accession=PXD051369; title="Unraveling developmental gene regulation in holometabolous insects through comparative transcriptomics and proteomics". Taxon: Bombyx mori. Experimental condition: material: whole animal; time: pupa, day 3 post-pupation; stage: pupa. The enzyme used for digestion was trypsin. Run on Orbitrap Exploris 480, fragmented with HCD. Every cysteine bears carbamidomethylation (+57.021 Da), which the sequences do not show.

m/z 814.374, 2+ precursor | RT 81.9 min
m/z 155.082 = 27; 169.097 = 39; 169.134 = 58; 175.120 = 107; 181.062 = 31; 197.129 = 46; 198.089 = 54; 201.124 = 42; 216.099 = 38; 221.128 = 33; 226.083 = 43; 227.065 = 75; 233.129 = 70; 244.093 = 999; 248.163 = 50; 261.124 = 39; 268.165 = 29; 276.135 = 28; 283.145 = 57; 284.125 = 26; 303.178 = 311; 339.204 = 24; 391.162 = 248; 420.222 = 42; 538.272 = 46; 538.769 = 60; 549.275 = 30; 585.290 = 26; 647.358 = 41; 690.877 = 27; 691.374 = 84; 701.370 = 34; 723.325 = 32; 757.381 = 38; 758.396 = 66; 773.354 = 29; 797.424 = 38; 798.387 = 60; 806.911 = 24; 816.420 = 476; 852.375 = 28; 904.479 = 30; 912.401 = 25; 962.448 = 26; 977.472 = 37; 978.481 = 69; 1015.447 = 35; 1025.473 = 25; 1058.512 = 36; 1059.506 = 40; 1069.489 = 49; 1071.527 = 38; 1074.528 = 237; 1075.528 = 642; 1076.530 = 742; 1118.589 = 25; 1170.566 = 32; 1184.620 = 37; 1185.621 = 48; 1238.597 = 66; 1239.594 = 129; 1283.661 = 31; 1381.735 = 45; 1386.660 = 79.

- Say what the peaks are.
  {"y1": 175.120, "y2": 303.178, "y6": 757.381, "y8": 977.472, "y9": 1074.528, "b2": 244.093, "b3": 391.162, "b2-H2O": 226.083, "b2-NH3": 227.065, "a2": 216.099, "internal GPE": 284.125}

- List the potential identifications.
  DQFYPYGPELDQR (confidence 99%)

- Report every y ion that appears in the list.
  y1, y2, y6, y8 and y9.

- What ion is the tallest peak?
  For m/z 244.093, the assignment is b2: the first 2 residues (DQ), charge 1+.